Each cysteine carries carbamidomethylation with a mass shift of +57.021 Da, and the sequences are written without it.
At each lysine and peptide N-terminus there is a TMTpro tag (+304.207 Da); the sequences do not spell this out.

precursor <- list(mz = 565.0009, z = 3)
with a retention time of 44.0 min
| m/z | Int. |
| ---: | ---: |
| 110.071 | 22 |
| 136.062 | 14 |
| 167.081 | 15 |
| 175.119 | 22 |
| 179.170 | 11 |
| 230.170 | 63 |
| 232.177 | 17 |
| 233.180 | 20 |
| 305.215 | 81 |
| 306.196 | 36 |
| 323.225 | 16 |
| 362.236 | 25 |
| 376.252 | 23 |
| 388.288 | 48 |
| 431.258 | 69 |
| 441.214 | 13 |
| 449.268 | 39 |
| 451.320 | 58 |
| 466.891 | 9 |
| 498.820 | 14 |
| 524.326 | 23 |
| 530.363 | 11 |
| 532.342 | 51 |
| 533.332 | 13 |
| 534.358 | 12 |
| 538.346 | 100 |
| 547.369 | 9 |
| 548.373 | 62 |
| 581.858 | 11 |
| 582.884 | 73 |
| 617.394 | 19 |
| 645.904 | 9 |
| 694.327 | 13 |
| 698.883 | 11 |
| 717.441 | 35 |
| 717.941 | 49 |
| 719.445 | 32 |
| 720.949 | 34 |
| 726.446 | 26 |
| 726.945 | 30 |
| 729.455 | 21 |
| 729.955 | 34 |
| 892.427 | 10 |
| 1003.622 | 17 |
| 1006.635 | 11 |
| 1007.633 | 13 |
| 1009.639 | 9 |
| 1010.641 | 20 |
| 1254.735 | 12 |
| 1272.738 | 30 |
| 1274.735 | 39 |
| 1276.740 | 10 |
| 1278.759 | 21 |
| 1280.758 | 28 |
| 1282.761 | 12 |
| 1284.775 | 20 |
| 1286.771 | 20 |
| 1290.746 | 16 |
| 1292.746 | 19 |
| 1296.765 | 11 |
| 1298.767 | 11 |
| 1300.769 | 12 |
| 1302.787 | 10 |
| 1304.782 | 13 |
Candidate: GS[Phospho]PKSPK - 75%; alternatively GSPKS[Phospho]PK - 25%
The fragments leave the site open.
Observed mass: 1691.981 Da
Peak labels, taking the likeliest candidate: 305.215 whole tag, 362.236 b1, 431.258 b2-98, 451.320 y1, 524.326 b5-98^2, 530.363 y2-18, 532.342 precursor-98^3, 534.358 y4^2, 548.373 y2, 582.884 y5^2, 617.394 y3-18

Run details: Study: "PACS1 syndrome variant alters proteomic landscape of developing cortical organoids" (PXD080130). The analysed material came from Homo sapiens. Enzymatic digestion was performed using trypsin. Spectra from Orbitrap Fusion Lumos, fragmentation method HCD.